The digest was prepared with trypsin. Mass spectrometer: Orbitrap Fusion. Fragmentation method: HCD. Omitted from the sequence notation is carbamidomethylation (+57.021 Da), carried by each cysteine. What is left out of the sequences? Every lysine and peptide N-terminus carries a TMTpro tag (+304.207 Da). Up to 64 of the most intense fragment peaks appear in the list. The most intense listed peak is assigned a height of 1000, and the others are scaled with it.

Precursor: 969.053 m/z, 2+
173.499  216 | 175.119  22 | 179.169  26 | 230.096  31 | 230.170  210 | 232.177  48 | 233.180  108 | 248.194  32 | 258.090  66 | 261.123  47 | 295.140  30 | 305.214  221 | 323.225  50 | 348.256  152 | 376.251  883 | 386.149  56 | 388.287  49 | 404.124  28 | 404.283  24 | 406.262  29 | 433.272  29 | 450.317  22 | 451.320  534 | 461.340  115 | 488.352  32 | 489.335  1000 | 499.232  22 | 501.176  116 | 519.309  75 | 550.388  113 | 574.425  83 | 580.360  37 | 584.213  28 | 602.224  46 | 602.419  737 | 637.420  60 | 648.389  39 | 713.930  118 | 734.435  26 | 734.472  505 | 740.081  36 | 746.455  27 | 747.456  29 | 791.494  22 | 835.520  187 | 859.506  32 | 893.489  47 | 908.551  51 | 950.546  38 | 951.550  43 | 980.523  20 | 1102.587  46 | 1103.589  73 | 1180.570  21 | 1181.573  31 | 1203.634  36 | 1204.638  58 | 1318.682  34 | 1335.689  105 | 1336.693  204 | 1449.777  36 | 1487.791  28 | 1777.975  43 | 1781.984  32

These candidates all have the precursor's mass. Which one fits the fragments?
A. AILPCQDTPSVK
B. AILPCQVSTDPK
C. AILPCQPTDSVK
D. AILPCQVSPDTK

A, which is AILPCQDTPSVK.

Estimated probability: 0.99
Fragment ions: y1 at 451.320; y2 at 550.388; y3 at 637.420; y4 at 734.472; y5 at 835.520; y6 at 950.546; y9 at 1335.689; b1 at 376.251; b2 at 489.335; b3 at 602.419; b5 at 859.506; b7 at 1102.587; b8 at 1203.634; a1 at 348.256; a2 at 461.340; a3 at 574.425; internal-PC-CO at 230.096; internal-PC at 258.090; internal-PCQ at 386.149; internal-CQD at 404.124; internal-LPCQ at 499.232; internal-PCQD at 501.176; internal-PCQDT at 602.224; intact tag at 305.214; y6 M+1 at 951.550